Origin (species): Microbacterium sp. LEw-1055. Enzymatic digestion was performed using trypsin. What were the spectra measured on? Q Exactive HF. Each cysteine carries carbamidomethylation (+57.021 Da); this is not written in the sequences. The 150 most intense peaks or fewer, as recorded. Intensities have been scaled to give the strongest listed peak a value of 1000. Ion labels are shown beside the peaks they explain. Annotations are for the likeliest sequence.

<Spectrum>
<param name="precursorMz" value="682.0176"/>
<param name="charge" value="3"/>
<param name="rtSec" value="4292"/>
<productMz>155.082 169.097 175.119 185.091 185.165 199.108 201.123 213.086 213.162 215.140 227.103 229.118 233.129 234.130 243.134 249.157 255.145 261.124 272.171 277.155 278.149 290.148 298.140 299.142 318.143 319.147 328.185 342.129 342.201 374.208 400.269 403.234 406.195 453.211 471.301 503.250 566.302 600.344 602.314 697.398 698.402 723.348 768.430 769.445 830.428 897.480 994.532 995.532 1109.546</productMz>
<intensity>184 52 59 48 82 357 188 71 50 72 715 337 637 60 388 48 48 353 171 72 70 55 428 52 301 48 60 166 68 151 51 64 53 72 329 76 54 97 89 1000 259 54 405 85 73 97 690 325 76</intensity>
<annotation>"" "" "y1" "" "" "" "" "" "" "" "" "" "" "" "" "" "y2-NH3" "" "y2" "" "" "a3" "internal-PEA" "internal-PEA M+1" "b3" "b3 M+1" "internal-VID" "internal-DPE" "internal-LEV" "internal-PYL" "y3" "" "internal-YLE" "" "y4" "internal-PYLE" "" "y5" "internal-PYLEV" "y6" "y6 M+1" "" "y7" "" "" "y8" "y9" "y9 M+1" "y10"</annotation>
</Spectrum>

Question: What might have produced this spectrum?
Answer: YGPYLEVIDPEAPEAKPR
Confidence in the match: very high, 99%
Not ruled out: nothing close

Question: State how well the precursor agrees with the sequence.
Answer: Error in ppm: -0.2 (calculated m/z 682.0177).

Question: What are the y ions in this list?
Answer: y1, y2, y3, y4, y5, y6, y7, y8, y9 and y10.